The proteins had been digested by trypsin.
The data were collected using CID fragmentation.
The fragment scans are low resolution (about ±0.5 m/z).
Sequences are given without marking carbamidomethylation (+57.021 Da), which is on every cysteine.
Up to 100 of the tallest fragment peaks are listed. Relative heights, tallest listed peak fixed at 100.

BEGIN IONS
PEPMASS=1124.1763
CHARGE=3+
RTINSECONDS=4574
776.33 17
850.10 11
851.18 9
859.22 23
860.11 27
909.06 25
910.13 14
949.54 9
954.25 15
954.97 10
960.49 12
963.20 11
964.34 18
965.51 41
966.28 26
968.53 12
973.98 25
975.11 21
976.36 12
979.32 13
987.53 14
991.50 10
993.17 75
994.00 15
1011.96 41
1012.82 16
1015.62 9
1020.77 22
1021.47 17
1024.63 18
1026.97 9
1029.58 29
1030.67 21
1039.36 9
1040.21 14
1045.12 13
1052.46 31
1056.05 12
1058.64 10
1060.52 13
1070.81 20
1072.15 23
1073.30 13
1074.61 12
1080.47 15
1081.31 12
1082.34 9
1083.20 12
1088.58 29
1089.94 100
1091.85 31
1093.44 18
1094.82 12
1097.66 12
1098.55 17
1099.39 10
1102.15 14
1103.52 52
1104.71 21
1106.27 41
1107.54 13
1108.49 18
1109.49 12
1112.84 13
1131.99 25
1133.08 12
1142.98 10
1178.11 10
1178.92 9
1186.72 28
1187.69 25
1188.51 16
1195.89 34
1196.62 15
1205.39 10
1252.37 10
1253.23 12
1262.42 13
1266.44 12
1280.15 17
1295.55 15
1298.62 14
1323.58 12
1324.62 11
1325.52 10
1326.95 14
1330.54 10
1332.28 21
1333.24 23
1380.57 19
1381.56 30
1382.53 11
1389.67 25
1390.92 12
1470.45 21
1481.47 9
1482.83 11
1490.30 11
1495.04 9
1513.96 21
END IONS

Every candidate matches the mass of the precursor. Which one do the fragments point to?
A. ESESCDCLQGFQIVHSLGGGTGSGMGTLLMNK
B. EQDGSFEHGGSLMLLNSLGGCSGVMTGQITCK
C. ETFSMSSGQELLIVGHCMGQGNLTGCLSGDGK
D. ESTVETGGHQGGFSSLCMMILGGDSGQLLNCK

Answer: A (ESESCDCLQGFQIVHSLGGGTGSGMGTLLMNK). Ion matches (b and y): 21 for A, 4 for B, 6 for C and 4 for D.

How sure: secure
Interpreted peaks:
776.33 y7
909.06 y19^2+
965.51 y20^2+
1024.63 b18^2+
1029.58 y21^2+
1052.46 y30^3+
1103.52 y22^2+
1108.49 y11
1131.99 b21^2+ or y23^2+
1195.89 y24^2+
1252.37 y25^2+
1323.58 y14
1324.62 y14 13C
1332.28 y26^2+
1380.57 y15
1389.67 y27^2+
1490.30 b29^2+